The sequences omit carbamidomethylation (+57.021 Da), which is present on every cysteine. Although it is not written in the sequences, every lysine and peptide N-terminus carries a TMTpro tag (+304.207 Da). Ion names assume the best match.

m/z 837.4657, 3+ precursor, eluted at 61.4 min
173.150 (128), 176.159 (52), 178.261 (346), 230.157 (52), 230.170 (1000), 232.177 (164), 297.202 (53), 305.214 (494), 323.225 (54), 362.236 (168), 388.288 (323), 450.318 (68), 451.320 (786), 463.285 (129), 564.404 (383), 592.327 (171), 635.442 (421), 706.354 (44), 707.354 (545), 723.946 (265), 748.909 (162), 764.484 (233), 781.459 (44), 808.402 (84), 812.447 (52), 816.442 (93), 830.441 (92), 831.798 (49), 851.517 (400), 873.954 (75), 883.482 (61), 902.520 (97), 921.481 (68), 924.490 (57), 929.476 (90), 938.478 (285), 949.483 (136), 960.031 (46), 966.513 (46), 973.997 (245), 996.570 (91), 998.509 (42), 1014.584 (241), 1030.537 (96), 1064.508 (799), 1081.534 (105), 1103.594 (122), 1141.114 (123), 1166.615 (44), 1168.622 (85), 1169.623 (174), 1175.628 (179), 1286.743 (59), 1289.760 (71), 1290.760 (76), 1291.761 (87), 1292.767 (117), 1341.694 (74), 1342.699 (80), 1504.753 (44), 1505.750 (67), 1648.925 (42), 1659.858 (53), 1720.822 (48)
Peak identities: y1 +K (451.320) | y2 +L (564.404) | y3 +A (635.442) | y4 +E (764.484) | y5 +S (851.517) | y6 +Y (1014.584) | y7²⁺ +K (723.946) | y8²⁺ +D (781.459) | y10²⁺ +EL (902.520) | y11²⁺ +D (960.031) | b1 +G (362.236) | b2 +T (463.285) | b3 +E (592.327) | b4 +D (707.354) | b6 +EL (949.483) | b7 +D (1064.508) | b8²⁺ +K (748.909) | b9²⁺ +Y (830.441) | b10²⁺ +S (873.954) | b11²⁺ +E (938.478) | b12²⁺ +A (973.997) | b13²⁺ +L (1030.537) | y6-H2O (996.570) | b11-H2O²⁺ (929.476) | a6 (921.481) | precursor-NH3³⁺ (831.798) | KYSE internal (812.447) | intact tag (305.214)
Top hit: GTEDELDKYSEALK
Match confidence: 0.99
Modifications: only the fixed ones
Chemical formula: C92[13C]21H183N19[15N]6O37
Precursor mass error: +0.8 ppm
Matched intensity: 61%
Backbone bonds with an ion: 12 of 13
Precursor neutral mass: 2509.375 Da
Stretches of unproven order: E5-L6

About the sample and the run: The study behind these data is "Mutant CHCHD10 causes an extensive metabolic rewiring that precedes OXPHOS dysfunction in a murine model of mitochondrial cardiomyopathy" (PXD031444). The material is from Mus musculus. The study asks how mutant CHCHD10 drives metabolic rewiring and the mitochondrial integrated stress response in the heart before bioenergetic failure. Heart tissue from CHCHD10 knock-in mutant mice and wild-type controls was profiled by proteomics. Sample conditions: material: heart. The enzyme used for digestion was trypsin. Mass spectrometer Orbitrap Fusion Lumos, fragmentation HCD.